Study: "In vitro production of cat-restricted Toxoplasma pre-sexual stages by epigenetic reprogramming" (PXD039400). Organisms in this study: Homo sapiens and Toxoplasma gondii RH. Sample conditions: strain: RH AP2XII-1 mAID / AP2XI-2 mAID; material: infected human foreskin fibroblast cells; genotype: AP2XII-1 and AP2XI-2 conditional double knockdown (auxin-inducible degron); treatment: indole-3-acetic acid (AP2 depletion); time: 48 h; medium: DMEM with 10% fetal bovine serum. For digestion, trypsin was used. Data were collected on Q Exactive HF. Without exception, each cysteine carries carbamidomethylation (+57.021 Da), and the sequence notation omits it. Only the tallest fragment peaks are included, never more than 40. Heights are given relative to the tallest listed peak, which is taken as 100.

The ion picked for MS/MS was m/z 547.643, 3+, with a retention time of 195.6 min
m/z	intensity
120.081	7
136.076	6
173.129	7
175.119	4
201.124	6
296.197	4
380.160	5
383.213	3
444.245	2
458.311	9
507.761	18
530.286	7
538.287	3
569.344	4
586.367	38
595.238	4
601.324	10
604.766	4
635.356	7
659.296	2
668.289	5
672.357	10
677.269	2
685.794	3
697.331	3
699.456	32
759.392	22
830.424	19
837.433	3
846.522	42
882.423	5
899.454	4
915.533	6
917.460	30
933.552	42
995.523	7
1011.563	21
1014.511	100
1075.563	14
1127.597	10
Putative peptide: SLLTVLPSASAAFAHR
Probability: 0.99
Mods: none; Share of listed intensity explained: 49%; Cleavages seen: 11 of 15; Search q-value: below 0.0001; Measured neutral mass: 1639.907 Da; Stretches of unproven order: S1-L2, L3-V5, A14-H15
Matched peaks:
120.081,imm. F
173.129,a_2
175.119,y_1
201.124,b_2
296.197,b_3-H2O
383.213,y_3
507.761,y_10++
530.286,y_4
601.324,y_5
672.357,y_6
759.392,y_7
830.424,y_8
899.454,y_9-H2O
917.460,y_9
1014.511,y_10
1127.597,y_11